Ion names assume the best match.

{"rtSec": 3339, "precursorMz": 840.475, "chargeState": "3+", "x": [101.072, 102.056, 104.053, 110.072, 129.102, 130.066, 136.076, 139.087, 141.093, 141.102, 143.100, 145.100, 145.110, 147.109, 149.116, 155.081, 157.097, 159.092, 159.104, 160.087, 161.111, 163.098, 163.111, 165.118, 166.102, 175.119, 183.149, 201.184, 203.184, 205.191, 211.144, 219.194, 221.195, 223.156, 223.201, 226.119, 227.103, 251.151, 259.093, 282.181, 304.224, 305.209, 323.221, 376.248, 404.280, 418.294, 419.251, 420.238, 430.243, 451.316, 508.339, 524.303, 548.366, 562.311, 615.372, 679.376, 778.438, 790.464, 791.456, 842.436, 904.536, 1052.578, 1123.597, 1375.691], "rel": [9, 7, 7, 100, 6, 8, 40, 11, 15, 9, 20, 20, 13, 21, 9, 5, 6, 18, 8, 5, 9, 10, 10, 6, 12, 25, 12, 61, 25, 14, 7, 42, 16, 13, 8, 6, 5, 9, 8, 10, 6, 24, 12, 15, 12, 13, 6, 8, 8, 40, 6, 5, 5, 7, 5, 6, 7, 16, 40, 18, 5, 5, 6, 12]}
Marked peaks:
- 451.316: y1 +K[iTRAQ8plex]
- 791.456: y4 +PQD
- 904.536: y5 +I
- 419.251: b1 +[iTRAQ8plex]-N
- 679.376: b3 +M[Oxidation]L
- 842.436: b4 +Y
- 1052.578: b6 +PL
- 1123.597: b7 +A
- 615.372: b3-CH4SO
- 778.438: b4-CH4SO
- 282.181: internal PLA
- 524.303: internal PLALE
- 101.072: imm(Q)
- 102.056: imm(E)
- 104.053: imm(M)
- 110.072: imm(H)
- 136.076: imm(Y)
- 305.209: whole tag
Top hit: [iTRAQ8plex]-NM[Oxidation]LYPLALELHIPQDK[iTRAQ8plex] - confident, 99%
Modifications: an iTRAQ 8-plex tag on the N-terminus, oxidation on M2 and an iTRAQ 8-plex tag on K16
Elemental formula: C101[13C]14H187N27[15N]2O31S
Calculated monoisotopic mass: 2518.4079 Da
Matched intensity: 37%
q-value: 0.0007
Precursor neutral mass: 2518.403 Da

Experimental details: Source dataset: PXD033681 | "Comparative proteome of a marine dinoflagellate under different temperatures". Sampled organism(s): Prorocentrum donghaiense. Conditions of this sample: material: cells; medium: K medium in filtered seawater (30 psu); itraq mix: 19, 22, 25 and 28 °C, two biological replicates each. The proteins were cleaved with trypsin. Recorded with HCD fragmentation (instrument: Q Exactive).